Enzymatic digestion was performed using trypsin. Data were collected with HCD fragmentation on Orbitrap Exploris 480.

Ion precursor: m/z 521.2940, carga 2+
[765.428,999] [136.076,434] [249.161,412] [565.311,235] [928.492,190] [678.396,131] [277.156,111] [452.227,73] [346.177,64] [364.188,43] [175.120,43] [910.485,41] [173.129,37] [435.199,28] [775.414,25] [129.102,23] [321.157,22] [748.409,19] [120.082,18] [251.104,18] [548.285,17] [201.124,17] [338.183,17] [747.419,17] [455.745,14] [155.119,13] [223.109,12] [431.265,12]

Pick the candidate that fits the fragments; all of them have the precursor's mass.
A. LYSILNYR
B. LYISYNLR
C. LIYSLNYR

A
Tally of matched b and y ions: 9 for A, 5 for B and 5 for C.

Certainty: confident
Assigned peaks:
- 175.120: y1
- 338.183: y2
- 452.227: y3
- 565.311: y4
- 678.396: y5
- 765.428: y6
- 928.492: y7
- 277.156: b2
- 364.188: b3
- 321.157: y2-17
- 435.199: y3-17
- 548.285: y4-17
- 747.419: y6-18
- 748.409: y6-17
- 910.485: y7-18
- 455.745: y7-18(2+)
- 346.177: b3-18
- 249.161: a2
- 173.129: int(SI-28)
- 201.124: int(SI)
- 223.109: int(YS-28)
- 251.104: int(YS)
- 136.076: imm(Y)